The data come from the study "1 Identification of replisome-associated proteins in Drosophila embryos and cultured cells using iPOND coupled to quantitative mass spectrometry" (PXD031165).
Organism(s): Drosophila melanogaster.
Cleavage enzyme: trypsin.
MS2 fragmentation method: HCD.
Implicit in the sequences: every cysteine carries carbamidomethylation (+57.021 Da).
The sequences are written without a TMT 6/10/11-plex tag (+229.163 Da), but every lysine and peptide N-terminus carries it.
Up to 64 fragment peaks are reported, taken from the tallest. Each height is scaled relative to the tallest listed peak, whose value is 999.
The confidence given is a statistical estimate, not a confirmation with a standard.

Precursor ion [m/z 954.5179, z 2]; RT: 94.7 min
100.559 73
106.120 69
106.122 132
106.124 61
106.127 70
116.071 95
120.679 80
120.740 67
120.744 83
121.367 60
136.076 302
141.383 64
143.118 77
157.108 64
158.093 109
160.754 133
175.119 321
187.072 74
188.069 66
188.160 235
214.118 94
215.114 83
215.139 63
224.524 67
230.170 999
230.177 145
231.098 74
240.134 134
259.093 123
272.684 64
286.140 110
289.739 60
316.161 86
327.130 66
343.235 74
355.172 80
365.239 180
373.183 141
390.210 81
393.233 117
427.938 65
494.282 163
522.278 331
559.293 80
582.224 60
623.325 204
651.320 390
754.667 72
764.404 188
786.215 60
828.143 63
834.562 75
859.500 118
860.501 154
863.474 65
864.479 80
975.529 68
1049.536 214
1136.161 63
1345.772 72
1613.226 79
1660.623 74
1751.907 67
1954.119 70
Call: YEEIVADVTGIVGGTR
Conf.: very high, 99%
PTMs: only the fixed ones
Elemental formula: C81[13C]4H139N20[15N]O28
Explained intensity: 54%
Explained peaks:
136.076: imm Y
157.108: y(1)-H2O+
158.093: y(1)-NH3+
175.119: y(1)+
214.118: int VGG
230.170: cleaved tag
286.140: int VAD
316.161: y(3)-NH3+
365.239: a(1)+
373.183: y(4)-NH3+
390.210: y(4)+
393.233: b(1)+
494.282: a(2)+
522.278: b(2)+
623.325: a(3)+
651.320: b(3)+
764.404: b(4)+
859.500: y(9)+
863.474: b(5)+
1049.536: b(7)+